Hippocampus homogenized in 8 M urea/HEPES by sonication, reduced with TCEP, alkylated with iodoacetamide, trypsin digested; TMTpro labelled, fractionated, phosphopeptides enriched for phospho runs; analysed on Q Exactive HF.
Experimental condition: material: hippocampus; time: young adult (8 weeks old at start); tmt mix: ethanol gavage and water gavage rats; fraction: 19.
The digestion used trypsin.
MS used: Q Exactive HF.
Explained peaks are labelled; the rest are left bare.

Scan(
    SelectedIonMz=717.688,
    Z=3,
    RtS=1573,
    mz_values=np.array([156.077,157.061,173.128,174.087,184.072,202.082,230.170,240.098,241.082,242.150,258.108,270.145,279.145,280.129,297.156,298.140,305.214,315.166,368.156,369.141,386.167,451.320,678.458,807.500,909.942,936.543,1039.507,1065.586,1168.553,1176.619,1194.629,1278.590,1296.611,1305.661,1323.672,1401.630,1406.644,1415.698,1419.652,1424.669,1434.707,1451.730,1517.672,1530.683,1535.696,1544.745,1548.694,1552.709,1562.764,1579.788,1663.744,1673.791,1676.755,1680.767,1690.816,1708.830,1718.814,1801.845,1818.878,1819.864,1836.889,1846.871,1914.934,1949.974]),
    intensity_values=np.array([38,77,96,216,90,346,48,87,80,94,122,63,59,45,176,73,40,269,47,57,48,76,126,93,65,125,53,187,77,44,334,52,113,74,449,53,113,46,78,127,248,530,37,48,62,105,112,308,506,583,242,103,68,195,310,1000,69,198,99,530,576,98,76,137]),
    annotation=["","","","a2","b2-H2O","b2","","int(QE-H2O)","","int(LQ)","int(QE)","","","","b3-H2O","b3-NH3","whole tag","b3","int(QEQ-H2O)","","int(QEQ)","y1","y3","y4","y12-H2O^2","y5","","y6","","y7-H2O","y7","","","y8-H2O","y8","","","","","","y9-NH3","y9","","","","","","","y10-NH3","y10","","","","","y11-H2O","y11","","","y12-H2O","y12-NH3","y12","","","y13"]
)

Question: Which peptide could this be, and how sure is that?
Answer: NSLQEQQEEEEEARK(tmtpro)
Confidence in the match: confident, 99%

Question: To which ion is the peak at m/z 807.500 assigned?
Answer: m/z 807.500 = y4; the last 4 residues (EARK), charge 1+.